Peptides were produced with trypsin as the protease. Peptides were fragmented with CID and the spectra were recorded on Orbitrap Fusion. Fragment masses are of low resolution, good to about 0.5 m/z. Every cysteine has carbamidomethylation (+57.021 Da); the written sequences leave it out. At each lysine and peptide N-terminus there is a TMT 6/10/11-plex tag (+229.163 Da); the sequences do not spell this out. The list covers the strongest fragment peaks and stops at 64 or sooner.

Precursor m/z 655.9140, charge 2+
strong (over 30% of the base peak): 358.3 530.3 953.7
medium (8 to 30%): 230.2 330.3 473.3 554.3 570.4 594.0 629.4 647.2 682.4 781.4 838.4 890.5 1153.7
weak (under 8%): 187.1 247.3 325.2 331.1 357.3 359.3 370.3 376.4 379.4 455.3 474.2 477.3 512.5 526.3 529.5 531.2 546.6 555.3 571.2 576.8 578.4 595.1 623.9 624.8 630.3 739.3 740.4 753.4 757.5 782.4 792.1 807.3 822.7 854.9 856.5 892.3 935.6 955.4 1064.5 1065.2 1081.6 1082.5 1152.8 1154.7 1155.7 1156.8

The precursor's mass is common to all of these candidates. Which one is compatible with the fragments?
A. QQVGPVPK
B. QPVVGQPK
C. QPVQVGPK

C fits best.

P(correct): 99%
Peak assignments: 330.3: a1 | 358.3: b1 or y1-H2O | 376.4: y1 | 473.3: y2 | 474.2: y2 M+1 | 477.3: y7++ | 526.3: a3 | 530.3: y3 | 531.2: y3 M+1 | 554.3: b3 | 555.3: b3 M+1 | 629.4: y4 | 630.3: y4 M+1 | 647.2: prec-H2O++ | 682.4: b4 | 740.4: y5-NH3 | 753.4: a5 | 757.5: y5 | 781.4: b5 | 782.4: b5 M+1 | 838.4: b6 | 856.5: y6 | 953.7: y7